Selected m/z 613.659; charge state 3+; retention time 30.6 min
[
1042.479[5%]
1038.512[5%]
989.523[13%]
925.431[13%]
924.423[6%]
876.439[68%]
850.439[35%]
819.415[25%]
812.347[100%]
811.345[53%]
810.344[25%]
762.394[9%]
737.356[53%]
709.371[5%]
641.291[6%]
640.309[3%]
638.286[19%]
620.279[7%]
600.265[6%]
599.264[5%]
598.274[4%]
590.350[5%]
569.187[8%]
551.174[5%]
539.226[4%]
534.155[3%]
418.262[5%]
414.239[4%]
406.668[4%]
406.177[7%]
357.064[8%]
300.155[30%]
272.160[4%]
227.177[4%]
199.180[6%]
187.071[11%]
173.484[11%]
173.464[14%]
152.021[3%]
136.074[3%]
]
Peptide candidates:
1. AAHDGSVVIIGGGDTATVAK [strong]
Mods: none; Theoretical neutral mass: 1837.9534 Da; Cleavages seen: 9 of 19; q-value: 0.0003; Protein match: Phosphoglycerate kinase (pgk1, B6K4U7); Neutral mass: 1837.955 Da; Order not fixed by the main ion series: A1-S6, G13-D14, T15-A16, T17-K20
Ion assignments: 418.262: y_4, 590.350: y_6, 762.394: y_8, 819.415: y_9, 876.439: y_10, 989.523: y_11, 539.226: b_6, 638.286: b_7, 737.356: b_8, 850.439: b_9, 620.279: b_7-H2O, 272.160: internal-ATV

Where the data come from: This one is from Schizosaccharomyces japonicus. Recorded for this sample: material: vegetative cells; genotype: Pab2-TurboID fusion; treatment: bait: Pab2-TurboID proximity labeling; extract: streptavidin enrichment of biotinylated proteins. Digestion: trypsin. Recorded with HCD fragmentation (instrument: Orbitrap Fusion).